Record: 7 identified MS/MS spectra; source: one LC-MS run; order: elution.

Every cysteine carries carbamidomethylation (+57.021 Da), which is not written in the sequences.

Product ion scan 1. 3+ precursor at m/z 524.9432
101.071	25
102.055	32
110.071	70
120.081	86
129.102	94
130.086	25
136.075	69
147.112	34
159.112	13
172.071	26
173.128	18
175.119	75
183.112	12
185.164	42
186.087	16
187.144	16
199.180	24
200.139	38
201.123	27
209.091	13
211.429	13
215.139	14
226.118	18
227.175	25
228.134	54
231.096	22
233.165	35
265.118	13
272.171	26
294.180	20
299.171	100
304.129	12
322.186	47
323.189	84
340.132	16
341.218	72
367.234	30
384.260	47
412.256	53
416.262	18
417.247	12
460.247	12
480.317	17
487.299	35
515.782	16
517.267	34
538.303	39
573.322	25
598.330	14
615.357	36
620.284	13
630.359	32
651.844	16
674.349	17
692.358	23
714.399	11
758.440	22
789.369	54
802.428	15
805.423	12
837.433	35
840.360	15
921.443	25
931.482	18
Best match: NGVEEIKQHPFFK
Confidence in the match: 99%
Precursor mass error: -1.2 ppm; Explained intensity: 23%; Bond coverage: 5 of 12; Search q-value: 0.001
Ion assignments:
101.071	25	immonium Q
102.055	32	immonium E
110.071	70	immonium H
120.081	86	immonium F
129.102	94	y_1-H2O
130.086	25	y_1-NH3
136.075	69	?
147.112	34	y_1
159.112	13	?
172.071	26	b_2
173.128	18	?
175.119	75	?
183.112	12	?
185.164	42	?
186.087	16	?
187.144	16	?
199.180	24	?
200.139	38	?
201.123	27	?
209.091	13	?
211.429	13	?
215.139	14	?
226.118	18	?
227.175	25	?
228.134	54	?
231.096	22	?
233.165	35	?
265.118	13	?
272.171	26	?
294.180	20	y_2
299.171	100	?
304.129	12	?
322.186	47	?
323.189	84	?
340.132	16	?
341.218	72	?
367.234	30	?
384.260	47	?
412.256	53	?
416.262	18	?
417.247	12	?
460.247	12	?
480.317	17	?
487.299	35	?
515.782	16	?
517.267	34	?
538.303	39	y_4
573.322	25	?
598.330	14	?
615.357	36	?
620.284	13	?
630.359	32	?
651.844	16	y_10++
674.349	17	?
692.358	23	?
714.399	11	?
758.440	22	?
789.369	54	?
802.428	15	?
805.423	12	?
837.433	35	?
840.360	15	?
921.443	25	?
931.482	18	?

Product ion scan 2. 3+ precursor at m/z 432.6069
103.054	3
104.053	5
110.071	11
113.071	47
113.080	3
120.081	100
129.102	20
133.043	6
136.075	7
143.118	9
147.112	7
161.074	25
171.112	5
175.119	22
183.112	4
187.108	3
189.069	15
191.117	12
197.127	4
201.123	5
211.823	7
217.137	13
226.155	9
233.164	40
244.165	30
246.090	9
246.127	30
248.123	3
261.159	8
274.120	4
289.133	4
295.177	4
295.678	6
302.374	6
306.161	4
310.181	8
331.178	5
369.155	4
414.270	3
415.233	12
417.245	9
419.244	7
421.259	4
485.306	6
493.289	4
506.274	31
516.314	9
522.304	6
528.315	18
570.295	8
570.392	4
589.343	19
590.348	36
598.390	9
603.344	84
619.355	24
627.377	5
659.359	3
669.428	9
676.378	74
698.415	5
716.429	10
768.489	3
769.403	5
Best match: KLSVGIAVLGNPK
Confidence in the match: 90%
Precursor mass error: +1.2 ppm; Explained intensity: 15%; Bond coverage: 7 of 12; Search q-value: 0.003
Ion assignments:
103.054	3	?
104.053	5	?
110.071	11	?
113.071	47	?
113.080	3	?
120.081	100	?
129.102	20	y_1-H2O
133.043	6	?
136.075	7	?
143.118	9	?
147.112	7	y_1
161.074	25	?
171.112	5	?
175.119	22	?
183.112	4	?
187.108	3	?
189.069	15	?
191.117	12	?
197.127	4	?
201.123	5	?
211.823	7	?
217.137	13	?
226.155	9	y_2-H2O
233.164	40	?
244.165	30	y_2
246.090	9	?
246.127	30	?
248.123	3	?
261.159	8	?
274.120	4	?
289.133	4	?
295.177	4	?
295.678	6	?
302.374	6	?
306.161	4	?
310.181	8	?
331.178	5	?
369.155	4	?
414.270	3	?
415.233	12	y_4
417.245	9	?
419.244	7	?
421.259	4	?
485.306	6	b_5
493.289	4	?
506.274	31	?
516.314	9	?
522.304	6	?
528.315	18	y_5
570.295	8	?
570.392	4	a_6
589.343	19	?
590.348	36	?
598.390	9	b_6
603.344	84	?
619.355	24	?
627.377	5	y_6
659.359	3	?
669.428	9	b_7
676.378	74	?
698.415	5	y_7
716.429	10	?
768.489	3	b_8
769.403	5	?
Likely co-fragmented peptide: GMGLSLMR [z=2] - y_1 175.119, b_2 189.069, b_3 246.090, y_2 306.161, y_3 419.244, y_4 506.274, y_5 619.355, y_6 676.378

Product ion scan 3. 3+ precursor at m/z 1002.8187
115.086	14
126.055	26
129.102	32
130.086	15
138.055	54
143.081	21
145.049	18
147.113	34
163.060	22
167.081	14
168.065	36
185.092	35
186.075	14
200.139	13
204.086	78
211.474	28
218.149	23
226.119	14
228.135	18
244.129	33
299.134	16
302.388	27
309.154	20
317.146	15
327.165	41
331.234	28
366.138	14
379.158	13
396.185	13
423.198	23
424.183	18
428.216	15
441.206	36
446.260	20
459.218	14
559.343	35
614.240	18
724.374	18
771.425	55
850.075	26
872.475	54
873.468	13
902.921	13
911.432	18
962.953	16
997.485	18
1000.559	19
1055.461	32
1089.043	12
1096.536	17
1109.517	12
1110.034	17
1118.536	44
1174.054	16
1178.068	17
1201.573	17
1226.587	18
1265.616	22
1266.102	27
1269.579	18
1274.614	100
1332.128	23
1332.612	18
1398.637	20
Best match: AATTNPSQGEDLKMDEGNFKTPDIDLAK
Confidence in the match: 90%
Precursor mass error: +1.8 ppm; Explained intensity: 50%; Bond coverage: 12 of 27; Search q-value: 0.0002
Ion assignments:
115.086	14	a_2
126.055	26	?
129.102	32	y_1-H2O
130.086	15	y_1-NH3
138.055	54	?
143.081	21	b_2
145.049	18	?
147.113	34	y_1
163.060	22	?
167.081	14	int. PS-H2O
168.065	36	?
185.092	35	int. PS
186.075	14	?
200.139	13	y_2-H2O
204.086	78	?
211.474	28	?
218.149	23	y_2
226.119	14	b_3-H2O
228.135	18	?
244.129	33	b_3
299.134	16	int. NPS
302.388	27	?
309.154	20	?
317.146	15	int. TTN
327.165	41	b_4-H2O
331.234	28	y_3
366.138	14	?
379.158	13	?
396.185	13	?
423.198	23	?
424.183	18	?
428.216	15	?
441.206	36	b_5-H2O
446.260	20	y_4
459.218	14	b_5
559.343	35	y_5
614.240	18	int. PSQGED
724.374	18	y_13++
771.425	55	y_7
850.075	26	?
872.475	54	y_8
873.468	13	y_8 13C
902.921	13	?
911.432	18	?
962.953	16	?
997.485	18	?
1000.559	19	y_9
1055.461	32	?
1089.043	12	?
1096.536	17	?
1109.517	12	?
1110.034	17	?
1118.536	44	?
1174.054	16	y_21-NH3++
1178.068	17	?
1201.573	17	?
1226.587	18	?
1265.616	22	y_23-H2O++
1266.102	27	y_23-NH3++
1269.579	18	?
1274.614	100	y_23++
1332.128	23	?
1332.612	18	?
1398.637	20	?

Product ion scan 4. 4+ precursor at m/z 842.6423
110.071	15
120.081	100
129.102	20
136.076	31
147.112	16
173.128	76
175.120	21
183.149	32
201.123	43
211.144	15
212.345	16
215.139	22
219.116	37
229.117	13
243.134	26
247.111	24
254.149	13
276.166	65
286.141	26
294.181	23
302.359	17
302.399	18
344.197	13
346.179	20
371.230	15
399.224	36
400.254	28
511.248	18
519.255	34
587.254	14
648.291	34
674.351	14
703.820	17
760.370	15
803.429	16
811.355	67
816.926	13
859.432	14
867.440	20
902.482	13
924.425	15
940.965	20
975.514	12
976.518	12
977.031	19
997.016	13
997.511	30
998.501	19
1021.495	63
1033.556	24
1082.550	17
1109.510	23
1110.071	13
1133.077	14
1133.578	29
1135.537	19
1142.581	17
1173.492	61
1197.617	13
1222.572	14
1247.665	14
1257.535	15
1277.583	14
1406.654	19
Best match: SLFGFSGSHSYSPITVESDFSNPLYEAGDTR
Confidence in the match: 90%
Precursor mass error: +2.5 ppm; Explained intensity: 47%; Bond coverage: 11 of 30; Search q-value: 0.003
Ion assignments:
110.071	15	immonium H
120.081	100	immonium F
129.102	20	?
136.076	31	immonium Y
147.112	16	?
173.128	76	a_2
175.120	21	y_1
183.149	32	int. PI-CO
201.123	43	b_2
211.144	15	int. PI
212.345	16	?
215.139	22	int. IT
219.116	37	?
229.117	13	int. VE
243.134	26	?
247.111	24	?
254.149	13	?
276.166	65	y_2
286.141	26	?
294.181	23	?
302.359	17	?
302.399	18	?
344.197	13	?
346.179	20	?
371.230	15	?
399.224	36	int. SPIT
400.254	28	?
511.248	18	y_9++
519.255	34	y_5
587.254	14	?
648.291	34	y_6
674.351	14	?
703.820	17	?
760.370	15	?
803.429	16	?
811.355	67	y_7
816.926	13	?
859.432	14	?
867.440	20	?
902.482	13	?
924.425	15	y_8
940.965	20	?
975.514	12	?
976.518	12	?
977.031	19	?
997.016	13	?
997.511	30	?
998.501	19	?
1021.495	63	y_9
1033.556	24	?
1082.550	17	?
1109.510	23	?
1110.071	13	?
1133.077	14	?
1133.578	29	?
1135.537	19	y_10
1142.581	17	?
1173.492	61	?
1197.617	13	?
1222.572	14	y_11
1247.665	14	?
1257.535	15	b_12
1277.583	14	?
1406.654	19	?

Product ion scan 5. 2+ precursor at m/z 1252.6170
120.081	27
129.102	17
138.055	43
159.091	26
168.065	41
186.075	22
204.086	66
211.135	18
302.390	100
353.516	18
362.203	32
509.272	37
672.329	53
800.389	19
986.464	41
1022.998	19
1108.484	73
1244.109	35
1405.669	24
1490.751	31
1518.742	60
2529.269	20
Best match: VFVDNFDRDPSLIWQYFGSAK
Confidence in the match: 90%
Precursor mass error: +0.9 ppm; Explained intensity: 58%; Bond coverage: 7 of 20; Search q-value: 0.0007
Ion assignments:
120.081	27	immonium F
129.102	17	y_1-H2O
138.055	43	?
159.091	26	immonium W
168.065	41	?
186.075	22	?
204.086	66	?
211.135	18	?
302.390	100	?
353.516	18	?
362.203	32	y_4
509.272	37	y_5
672.329	53	y_6
800.389	19	y_7
986.464	41	y_8
1022.998	19	?
1108.484	73	b_9
1244.109	35	precursor-NH3++
1405.669	24	b_12
1490.751	31	a_13
1518.742	60	b_13
2529.269	20	?

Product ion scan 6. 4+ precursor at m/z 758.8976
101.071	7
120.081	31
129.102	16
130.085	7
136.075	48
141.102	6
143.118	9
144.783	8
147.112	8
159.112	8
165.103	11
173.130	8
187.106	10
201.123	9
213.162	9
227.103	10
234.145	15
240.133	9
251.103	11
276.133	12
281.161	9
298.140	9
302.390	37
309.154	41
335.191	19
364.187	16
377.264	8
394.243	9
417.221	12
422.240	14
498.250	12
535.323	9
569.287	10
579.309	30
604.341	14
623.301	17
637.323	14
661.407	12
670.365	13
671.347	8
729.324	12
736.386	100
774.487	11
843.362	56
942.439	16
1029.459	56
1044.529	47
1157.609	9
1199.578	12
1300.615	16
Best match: VPEPEAIPPNILSYLVTGISVNCAYTSK
Confidence in the match: 99%
Precursor mass error: +1.2 ppm; Explained intensity: 72%; Bond coverage: 15 of 27; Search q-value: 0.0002
Ion assignments:
101.071	7	?
120.081	31	?
129.102	16	y_1-H2O
130.085	7	y_1-NH3
136.075	48	immonium Y
141.102	6	?
143.118	9	?
144.783	8	?
147.112	8	y_1
159.112	8	int. SV-CO
165.103	11	?
173.130	8	int. LS-CO
187.106	10	int. SV
201.123	9	int. LS
213.162	9	int. LV
227.103	10	int. PE
234.145	15	y_2
240.133	9	?
251.103	11	int. SY
276.133	12	?
281.161	9	?
298.140	9	int. PEA
302.390	37	?
309.154	41	int. PPN
335.191	19	y_3
364.187	16	int. LSY
377.264	8	?
394.243	9	?
417.221	12	?
422.240	14	int. IPPN
498.250	12	y_4
535.323	9	int. PPNIL
569.287	10	y_5
579.309	30	?
604.341	14	?
623.301	17	b_6
637.323	14	int. PEPEAI
661.407	12	?
670.365	13	?
671.347	8	?
729.324	12	y_6
736.386	100	b_7
774.487	11	?
843.362	56	y_7
942.439	16	y_8
1029.459	56	y_9
1044.529	47	b_10
1157.609	9	b_11
1199.578	12	y_11
1300.615	16	y_12

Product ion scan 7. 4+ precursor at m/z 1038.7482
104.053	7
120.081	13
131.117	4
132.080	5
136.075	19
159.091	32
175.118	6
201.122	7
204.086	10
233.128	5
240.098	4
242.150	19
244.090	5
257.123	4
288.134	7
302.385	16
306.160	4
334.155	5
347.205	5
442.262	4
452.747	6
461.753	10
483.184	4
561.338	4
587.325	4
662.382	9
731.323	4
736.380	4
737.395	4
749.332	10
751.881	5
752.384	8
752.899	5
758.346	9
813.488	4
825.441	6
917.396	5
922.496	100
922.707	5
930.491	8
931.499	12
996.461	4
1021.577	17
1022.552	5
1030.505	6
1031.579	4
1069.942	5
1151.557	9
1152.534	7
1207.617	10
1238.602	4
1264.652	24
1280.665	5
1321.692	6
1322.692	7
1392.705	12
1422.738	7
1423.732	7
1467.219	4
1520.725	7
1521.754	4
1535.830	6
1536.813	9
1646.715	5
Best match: LQMGSMTSTTLYNSMWFVYGSFVQQGGEVPYTTLATR
Confidence in the match: 90%
Precursor mass error: +3.8 ppm; Explained intensity: 62%; Bond coverage: 14 of 36; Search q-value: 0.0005
Ion assignments:
104.053	7	immonium M
120.081	13	immonium F
131.117	4	?
132.080	5	?
136.075	19	immonium Y
159.091	32	immonium W
175.118	6	y_1
201.122	7	?
204.086	10	?
233.128	5	?
240.098	4	?
242.150	19	b_2
244.090	5	int. GGE
257.123	4	int. QQ
288.134	7	?
302.385	16	?
306.160	4	int. WF-CO
334.155	5	int. WF
347.205	5	y_3
442.262	4	?
452.747	6	y_8-H2O++
461.753	10	y_8++
483.184	4	?
561.338	4	y_5
587.325	4	?
662.382	9	y_6
731.323	4	b_7-H2O
736.380	4	?
737.395	4	?
749.332	10	b_7
751.881	5	y_14-H2O++
752.384	8	y_14-NH3++
752.899	5	?
758.346	9	?
813.488	4	?
825.441	6	y_7
917.396	5	?
922.496	100	y_8
922.707	5	?
930.491	8	?
931.499	12	?
996.461	4	?
1021.577	17	y_9
1022.552	5	?
1030.505	6	?
1031.579	4	?
1069.942	5	?
1151.557	9	b_11
1152.534	7	?
1207.617	10	y_11
1238.602	4	?
1264.652	24	y_12
1280.665	5	?
1321.692	6	?
1322.692	7	?
1392.705	12	y_13
1422.738	7	?
1423.732	7	?
1467.219	4	?
1520.725	7	?
1521.754	4	?
1535.830	6	?
1536.813	9	?
1646.715	5	b_15

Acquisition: Organisms in this study: Mus musculus and Rattus norvegicus. Sample details: material: brain membrane fraction; treatment: none (input membranes); method: Q Exactive HF-X, HCD top25. Proteins were cut into peptides with trypsin. The spectra were recorded with HCD fragmentation.